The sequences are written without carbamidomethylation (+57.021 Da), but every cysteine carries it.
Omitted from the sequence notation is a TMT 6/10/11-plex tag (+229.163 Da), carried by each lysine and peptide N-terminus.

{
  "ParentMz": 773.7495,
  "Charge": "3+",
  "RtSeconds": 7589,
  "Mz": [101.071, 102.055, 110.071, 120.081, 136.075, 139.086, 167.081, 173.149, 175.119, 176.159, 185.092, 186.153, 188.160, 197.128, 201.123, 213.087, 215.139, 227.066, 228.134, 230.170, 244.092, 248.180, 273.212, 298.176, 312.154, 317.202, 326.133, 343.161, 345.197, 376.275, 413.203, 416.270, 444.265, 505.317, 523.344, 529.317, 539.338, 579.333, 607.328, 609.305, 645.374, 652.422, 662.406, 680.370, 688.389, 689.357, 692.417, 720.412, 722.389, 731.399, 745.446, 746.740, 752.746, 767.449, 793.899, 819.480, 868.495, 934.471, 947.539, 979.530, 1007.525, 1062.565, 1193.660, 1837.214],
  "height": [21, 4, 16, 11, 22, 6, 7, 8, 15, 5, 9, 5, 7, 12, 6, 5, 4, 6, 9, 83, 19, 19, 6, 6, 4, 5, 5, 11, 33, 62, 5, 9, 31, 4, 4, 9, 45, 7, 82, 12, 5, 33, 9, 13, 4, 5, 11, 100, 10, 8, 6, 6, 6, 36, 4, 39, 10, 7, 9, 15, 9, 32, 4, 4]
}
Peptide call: DVYIVQDLM[Oxidation]ETDLYK
Posterior probability: 90%
Elemental formula: C99[13C]8H169N19[15N]2O33S
Precursor error: +6.3 ppm
Explained intensity: 72%
Bonds covered: 12 of 14
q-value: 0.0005
Observed mass: 2318.227 Da
Order not fixed by the main ion series: L8-E10
Peak assignments: b4 720.412, intact tag 230.170, b3 607.328, y1 376.275, y2 539.338, b5 819.480, y4 767.449, y3 652.422, b1 345.197, b7 1062.565, b2 444.265, imm Y 136.075, imm Q 101.071, internal QD 244.092, y6-H2O 979.530, internal VQD 343.161, a4 692.417, y5 868.495, internal VQ 228.134, a2 416.270, b6 947.539, a3 579.333, a1 317.202, y8-CH4SO 1193.660, imm E 102.055

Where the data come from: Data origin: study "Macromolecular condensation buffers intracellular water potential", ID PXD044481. The sample was prepared from Mus musculus. Peptides were produced with trypsin as the protease. The fragmentation method was HCD, and the measurements were made on Q Exactive.